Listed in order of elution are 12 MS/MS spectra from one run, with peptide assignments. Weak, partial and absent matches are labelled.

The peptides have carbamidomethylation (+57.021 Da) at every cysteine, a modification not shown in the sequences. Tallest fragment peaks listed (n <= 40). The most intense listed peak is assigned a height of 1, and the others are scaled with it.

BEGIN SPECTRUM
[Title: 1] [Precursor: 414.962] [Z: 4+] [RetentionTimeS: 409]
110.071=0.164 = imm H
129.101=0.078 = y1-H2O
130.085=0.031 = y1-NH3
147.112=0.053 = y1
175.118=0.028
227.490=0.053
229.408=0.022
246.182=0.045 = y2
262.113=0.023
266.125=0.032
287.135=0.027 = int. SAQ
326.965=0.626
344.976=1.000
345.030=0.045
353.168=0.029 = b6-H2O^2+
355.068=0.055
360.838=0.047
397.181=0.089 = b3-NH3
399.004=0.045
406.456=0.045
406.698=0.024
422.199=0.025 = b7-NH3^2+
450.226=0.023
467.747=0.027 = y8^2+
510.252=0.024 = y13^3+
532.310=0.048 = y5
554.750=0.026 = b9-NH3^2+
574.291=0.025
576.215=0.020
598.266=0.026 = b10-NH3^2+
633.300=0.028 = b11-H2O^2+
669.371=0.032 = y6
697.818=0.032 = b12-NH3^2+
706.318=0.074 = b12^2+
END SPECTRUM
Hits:
  QERPPDHQHSAQVK	probable, 90%
Backbone bonds with an ion: 6 of 13; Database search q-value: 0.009; Order taken from the database: E2-D6, H7-Q8, S10-Q12

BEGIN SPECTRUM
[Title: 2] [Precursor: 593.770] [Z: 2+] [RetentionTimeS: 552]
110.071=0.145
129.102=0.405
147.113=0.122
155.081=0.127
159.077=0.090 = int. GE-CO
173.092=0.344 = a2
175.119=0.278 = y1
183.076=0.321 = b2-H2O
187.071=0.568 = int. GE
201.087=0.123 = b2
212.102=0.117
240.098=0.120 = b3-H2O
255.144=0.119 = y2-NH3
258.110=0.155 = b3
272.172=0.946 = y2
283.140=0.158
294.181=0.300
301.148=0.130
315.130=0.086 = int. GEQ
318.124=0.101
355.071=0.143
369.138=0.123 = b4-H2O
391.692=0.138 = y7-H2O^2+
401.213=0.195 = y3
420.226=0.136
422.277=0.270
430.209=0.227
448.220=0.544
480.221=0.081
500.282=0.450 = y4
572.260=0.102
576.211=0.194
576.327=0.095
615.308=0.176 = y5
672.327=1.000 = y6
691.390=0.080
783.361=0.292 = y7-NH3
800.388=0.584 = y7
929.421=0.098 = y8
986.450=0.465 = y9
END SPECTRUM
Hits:
  EAGEQGDVEPR	secure, 99%
Backbone bonds with an ion: 9 of 10; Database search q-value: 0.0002; From protein: Ras GTPase-activating protein-binding protein 1 (G3BP1, Q32LC7); Order taken from the database: E1-A2

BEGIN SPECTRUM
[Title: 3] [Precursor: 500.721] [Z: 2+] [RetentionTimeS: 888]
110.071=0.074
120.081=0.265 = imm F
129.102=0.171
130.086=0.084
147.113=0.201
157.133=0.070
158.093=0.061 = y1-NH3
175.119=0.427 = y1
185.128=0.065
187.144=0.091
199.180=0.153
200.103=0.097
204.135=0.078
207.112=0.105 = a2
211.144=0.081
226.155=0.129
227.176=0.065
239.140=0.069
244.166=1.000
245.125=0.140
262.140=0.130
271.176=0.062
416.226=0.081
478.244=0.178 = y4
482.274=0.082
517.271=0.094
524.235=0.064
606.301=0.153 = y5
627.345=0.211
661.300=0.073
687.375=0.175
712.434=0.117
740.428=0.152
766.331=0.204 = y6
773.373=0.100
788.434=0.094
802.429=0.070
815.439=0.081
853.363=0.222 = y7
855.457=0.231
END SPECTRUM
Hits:
  FSCQAMTR	secure, 99%
Backbone bonds with an ion: 5 of 7; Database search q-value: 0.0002; From protein: Family with sequence similarity 83 member H (FAM83H, A0A3Q1M4P9); Order taken from the database: A5-T7

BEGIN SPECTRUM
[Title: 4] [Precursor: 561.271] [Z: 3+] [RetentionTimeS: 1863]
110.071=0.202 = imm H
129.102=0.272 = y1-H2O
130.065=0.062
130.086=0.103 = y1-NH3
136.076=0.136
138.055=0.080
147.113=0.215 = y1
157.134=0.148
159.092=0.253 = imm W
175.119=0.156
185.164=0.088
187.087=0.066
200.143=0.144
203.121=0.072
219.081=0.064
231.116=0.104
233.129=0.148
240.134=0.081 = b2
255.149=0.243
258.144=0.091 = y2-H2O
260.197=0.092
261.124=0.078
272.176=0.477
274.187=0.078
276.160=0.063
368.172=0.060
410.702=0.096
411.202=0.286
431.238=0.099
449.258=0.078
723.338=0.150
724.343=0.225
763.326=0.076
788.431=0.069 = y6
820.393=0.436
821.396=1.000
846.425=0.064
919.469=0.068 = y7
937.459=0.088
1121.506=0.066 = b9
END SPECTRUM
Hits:
  (pyro)-QKEQEHMINWVEK	secure, 99%
Backbone bonds with an ion: 5 of 12; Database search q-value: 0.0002; From protein: ATP synthase peripheral stalk subunit b, mitochondrial (ATP5PB, P13619); Order taken from the database: Q1-K2, E3-H6, I8-N9, W10-E12

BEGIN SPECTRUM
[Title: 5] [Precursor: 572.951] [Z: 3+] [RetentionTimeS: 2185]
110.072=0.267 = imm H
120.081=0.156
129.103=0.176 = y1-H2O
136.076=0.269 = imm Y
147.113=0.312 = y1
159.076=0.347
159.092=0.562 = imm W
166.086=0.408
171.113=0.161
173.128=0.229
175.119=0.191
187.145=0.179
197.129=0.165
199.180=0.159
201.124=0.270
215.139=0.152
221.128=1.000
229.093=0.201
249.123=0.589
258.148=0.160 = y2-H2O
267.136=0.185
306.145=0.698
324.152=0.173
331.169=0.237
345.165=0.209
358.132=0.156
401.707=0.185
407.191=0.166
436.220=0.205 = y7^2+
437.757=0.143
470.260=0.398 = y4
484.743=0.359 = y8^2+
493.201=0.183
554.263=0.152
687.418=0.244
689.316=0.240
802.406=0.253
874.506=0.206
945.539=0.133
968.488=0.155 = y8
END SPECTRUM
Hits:
  QSWLAYPHYTPPEK	probable, 90%
Backbone bonds with an ion: 4 of 13; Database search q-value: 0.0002; From protein: Prenylcysteine oxidase 1 (PCYOX1, F1N2K1); Order taken from the database: Q1-Y6, H8-T10, P11-E13

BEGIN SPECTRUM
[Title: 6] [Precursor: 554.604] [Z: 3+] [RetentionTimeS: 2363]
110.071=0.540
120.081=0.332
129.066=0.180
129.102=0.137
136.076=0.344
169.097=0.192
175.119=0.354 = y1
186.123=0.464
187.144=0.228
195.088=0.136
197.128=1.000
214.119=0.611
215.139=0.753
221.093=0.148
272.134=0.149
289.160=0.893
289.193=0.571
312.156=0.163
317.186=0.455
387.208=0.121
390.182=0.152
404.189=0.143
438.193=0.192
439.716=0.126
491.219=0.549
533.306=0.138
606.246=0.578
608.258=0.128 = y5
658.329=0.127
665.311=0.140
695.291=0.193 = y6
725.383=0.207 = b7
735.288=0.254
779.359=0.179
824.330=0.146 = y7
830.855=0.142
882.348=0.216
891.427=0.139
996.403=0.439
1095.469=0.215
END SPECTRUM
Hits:
  KPGLEEAIESACAMR	probable, 90%
Backbone bonds with an ion: 5 of 14; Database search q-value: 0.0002; From protein: Isoleucine--tRNA ligase, mitochondrial (IARS2, G3MWG4); Order taken from the database: K1-A7, A11-M14
Looks chimeric with: EIVNVGHSFHVNFEDSDNR, charge 4, m/z 554.51; its peaks: 289.16 = y2 | 404.19 = y3 | 491.22 = y4 | 606.25 = y5 | 735.29 = y6 | 882.35 = y7

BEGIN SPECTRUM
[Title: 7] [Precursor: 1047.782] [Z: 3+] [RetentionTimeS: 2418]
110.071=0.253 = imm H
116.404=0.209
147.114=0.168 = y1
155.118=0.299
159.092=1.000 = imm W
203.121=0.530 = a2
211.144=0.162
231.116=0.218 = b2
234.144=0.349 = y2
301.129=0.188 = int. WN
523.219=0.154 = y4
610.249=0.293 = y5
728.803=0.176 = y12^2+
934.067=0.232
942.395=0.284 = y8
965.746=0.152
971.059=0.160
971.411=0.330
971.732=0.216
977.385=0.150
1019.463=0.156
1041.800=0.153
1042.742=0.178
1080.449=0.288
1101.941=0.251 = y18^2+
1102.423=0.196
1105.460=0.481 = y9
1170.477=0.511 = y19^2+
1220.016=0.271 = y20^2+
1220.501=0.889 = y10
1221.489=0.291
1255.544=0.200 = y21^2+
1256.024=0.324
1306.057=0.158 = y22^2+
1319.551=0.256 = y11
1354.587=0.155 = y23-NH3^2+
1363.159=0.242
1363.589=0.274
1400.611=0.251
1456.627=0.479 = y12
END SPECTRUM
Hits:
  VMWNTAVHSEFMHDHVDYGFQSCESK	secure, 99%
Backbone bonds with an ion: 15 of 25; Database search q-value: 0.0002; From protein: Glutathione reductase (GSR, E1BKZ1); Order taken from the database: V1-M2, W3-N4, S9-D14, G19-Q21, C23-E24

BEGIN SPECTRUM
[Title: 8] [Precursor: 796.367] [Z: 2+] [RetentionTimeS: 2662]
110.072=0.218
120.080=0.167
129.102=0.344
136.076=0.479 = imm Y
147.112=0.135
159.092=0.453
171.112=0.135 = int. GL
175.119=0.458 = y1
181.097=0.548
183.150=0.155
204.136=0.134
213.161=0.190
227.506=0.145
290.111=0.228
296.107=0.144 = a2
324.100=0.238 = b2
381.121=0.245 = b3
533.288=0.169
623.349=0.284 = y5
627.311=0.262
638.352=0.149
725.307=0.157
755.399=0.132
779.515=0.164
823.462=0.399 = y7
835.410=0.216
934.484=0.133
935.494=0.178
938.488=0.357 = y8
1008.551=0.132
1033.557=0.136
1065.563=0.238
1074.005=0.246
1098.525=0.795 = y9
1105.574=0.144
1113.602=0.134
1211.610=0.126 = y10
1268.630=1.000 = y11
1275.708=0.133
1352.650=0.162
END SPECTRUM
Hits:
  YCGLCDSIATIYR	secure, 99%
Backbone bonds with an ion: 7 of 12; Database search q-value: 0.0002; From protein: Mitochondrial carrier homolog 2 (MTCH2, Q9N285); Order taken from the database: Y1-C2, S7-I8, A9-Y12

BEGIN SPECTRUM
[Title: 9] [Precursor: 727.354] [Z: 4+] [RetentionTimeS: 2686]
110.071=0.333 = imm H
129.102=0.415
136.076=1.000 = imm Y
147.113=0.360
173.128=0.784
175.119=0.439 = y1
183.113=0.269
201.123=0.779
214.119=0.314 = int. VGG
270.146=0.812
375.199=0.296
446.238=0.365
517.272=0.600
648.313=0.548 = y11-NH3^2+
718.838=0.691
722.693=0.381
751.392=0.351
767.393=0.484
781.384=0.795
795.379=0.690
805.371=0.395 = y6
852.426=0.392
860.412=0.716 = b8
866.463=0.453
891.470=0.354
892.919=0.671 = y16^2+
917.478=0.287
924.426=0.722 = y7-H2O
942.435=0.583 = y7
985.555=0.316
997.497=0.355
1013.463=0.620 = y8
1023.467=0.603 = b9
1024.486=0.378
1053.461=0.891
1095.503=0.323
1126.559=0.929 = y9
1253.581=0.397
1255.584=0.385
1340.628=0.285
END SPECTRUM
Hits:
  KICCIGAGYVGGPTCSVIAHMCPEIR	probable, 90%
Backbone bonds with an ion: 8 of 25; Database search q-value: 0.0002; From protein: UDP-glucose 6-dehydrogenase (UGDH, P12378); Order taken from the database: K1-G8, G11-V17, M21-I25

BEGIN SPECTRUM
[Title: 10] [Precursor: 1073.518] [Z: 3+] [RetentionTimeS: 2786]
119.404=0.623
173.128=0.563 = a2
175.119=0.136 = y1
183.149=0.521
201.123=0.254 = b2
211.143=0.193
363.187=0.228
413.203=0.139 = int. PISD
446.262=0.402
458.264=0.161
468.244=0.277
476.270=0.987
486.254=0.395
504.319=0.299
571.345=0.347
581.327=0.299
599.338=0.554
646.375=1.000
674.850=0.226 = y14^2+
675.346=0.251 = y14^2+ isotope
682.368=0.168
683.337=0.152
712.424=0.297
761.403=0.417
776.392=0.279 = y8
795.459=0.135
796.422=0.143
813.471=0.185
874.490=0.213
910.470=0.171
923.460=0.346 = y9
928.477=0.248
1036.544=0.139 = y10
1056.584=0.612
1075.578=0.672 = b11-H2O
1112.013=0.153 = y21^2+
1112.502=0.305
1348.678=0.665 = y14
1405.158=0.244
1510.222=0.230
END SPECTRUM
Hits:
  TVPISDAAQLPHDYCTTPGGTLFSTTPGGTR	uncertain, 60%
  something else	uncertain, 40%

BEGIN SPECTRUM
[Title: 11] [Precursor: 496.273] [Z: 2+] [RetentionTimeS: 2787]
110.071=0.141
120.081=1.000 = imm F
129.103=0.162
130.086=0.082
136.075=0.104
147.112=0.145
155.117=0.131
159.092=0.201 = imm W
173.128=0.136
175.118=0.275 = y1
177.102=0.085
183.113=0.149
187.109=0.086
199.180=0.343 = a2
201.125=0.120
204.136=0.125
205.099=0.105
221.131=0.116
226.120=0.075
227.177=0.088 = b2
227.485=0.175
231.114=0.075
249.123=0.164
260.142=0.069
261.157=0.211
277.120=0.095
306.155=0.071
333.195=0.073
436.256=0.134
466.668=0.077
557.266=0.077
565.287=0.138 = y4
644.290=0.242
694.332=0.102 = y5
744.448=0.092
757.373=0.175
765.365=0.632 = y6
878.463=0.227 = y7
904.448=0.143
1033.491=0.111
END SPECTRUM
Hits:
  ILAEWFGR	secure, 99%
Backbone bonds with an ion: 5 of 7; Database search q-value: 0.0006; From protein: DIS3-like exonuclease 2 (DIS3L2, E1B7R0); Order taken from the database: W5-G7
Looks chimeric with: FGTFEFLSNHMR, charge 3, m/z 495.90; its peaks: 205.10 = b2 | 644.29 = y5 | 757.37 = y6 | 904.45 = y7 | 1033.49 = y8

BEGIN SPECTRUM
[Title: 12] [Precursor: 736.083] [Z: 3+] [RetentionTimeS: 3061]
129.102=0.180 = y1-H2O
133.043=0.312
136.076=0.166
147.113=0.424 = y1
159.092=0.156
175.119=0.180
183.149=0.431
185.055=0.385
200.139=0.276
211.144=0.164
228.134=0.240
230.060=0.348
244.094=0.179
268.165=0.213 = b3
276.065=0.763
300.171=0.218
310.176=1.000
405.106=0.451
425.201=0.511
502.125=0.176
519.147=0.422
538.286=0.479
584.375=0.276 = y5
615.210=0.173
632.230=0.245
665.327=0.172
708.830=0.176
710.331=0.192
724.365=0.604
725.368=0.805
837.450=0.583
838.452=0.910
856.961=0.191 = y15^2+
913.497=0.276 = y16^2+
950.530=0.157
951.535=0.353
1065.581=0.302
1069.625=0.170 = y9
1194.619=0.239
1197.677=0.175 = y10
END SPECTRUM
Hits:
  IGPILDTDALQEEVKPVLQK	probable, 90%
Backbone bonds with an ion: 7 of 19; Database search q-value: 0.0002; From protein: Protein phosphatase 2 scaffold subunit Abeta (PPP2R1B, A0AAA9T6W7); Order taken from the database: I1-P3, D6-L10, E12-K15, P16-Q19

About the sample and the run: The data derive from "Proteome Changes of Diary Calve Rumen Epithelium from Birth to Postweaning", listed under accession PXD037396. The sample analysed here came from Bos taurus. Experimental condition: strain: Holstein; material: rumen epithelium. The digestion used trypsin. Instrument and fragmentation method: Q Exactive HF, HCD.